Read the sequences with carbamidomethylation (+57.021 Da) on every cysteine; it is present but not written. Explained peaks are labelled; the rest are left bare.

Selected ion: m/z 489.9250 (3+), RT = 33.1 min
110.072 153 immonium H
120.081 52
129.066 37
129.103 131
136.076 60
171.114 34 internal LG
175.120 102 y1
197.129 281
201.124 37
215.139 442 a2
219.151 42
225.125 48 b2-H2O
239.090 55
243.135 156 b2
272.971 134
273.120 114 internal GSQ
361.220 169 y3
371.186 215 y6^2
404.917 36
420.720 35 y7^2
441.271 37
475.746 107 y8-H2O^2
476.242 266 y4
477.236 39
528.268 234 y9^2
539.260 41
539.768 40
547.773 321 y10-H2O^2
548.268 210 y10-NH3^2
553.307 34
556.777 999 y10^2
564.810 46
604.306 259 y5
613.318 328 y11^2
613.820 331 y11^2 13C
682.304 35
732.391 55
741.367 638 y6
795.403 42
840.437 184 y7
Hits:
#1 ELLGSQVHQDSVR, confident, 99%
Mods: none
Elemental formula: C61H102N20O22
Mass error: +3.7 ppm
From protein: Transmembrane protein 44 (TMEM44, Q2T9K0)
Neutral mass: 1466.753 Da
Order not shown by the fragments: E1-L2, S5-Q6, S11-V12

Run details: The sample was taken from Homo sapiens. The fragmentation method was HCD.